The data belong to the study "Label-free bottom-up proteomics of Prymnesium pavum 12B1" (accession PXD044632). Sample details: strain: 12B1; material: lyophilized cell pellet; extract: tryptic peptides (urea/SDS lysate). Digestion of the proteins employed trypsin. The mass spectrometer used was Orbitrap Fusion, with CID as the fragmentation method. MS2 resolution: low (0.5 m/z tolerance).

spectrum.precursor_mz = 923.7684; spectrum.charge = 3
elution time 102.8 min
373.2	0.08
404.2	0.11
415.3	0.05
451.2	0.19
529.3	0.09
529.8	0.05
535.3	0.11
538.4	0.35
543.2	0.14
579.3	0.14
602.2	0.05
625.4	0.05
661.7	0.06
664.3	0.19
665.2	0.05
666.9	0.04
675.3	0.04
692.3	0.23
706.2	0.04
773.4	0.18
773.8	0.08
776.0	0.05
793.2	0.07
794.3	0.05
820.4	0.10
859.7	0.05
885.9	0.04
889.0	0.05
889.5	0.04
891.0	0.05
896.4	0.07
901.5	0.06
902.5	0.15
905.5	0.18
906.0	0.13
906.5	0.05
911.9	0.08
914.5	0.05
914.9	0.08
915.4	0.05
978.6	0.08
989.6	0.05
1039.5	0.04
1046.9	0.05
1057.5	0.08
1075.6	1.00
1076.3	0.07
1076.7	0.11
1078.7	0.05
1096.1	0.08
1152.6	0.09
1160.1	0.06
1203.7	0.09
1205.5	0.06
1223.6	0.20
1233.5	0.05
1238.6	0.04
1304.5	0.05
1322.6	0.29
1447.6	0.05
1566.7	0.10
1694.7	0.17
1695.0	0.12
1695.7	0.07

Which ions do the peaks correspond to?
{"451.2": "y3 +FER", "579.3": "y4 +Q", "692.3": "y5 +L", "820.4": "y6 +Q", "978.6": "y8 +GT", "1075.6": "y9 +P", "538.4": "y9++", "1203.7": "y10 +Q", "602.2": "y10++", "666.9": "y11++ +E", "1447.6": "y12 +D", "891.0": "y15++ +YAV", "773.4": "b7", "902.5": "b8 +E", "989.6": "b9 +S", "1152.6": "b10 +Y", "1223.6": "b11 +A", "1322.6": "b12 +V", "1566.7": "b14 +DE", "1694.7": "b15 +Q", "896.4": "b16++ +P", "1039.5": "b19++ +GTQ", "1096.1": "b20++ +L", "1160.1": "b21++ +Q", "675.3": "y5-NH3", "1057.5": "y9-H2O", "1205.5": "b11-H2O"}

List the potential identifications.
VLSEC(+57.02)AIESYAVDEQPGTQLQFER, probability 0.99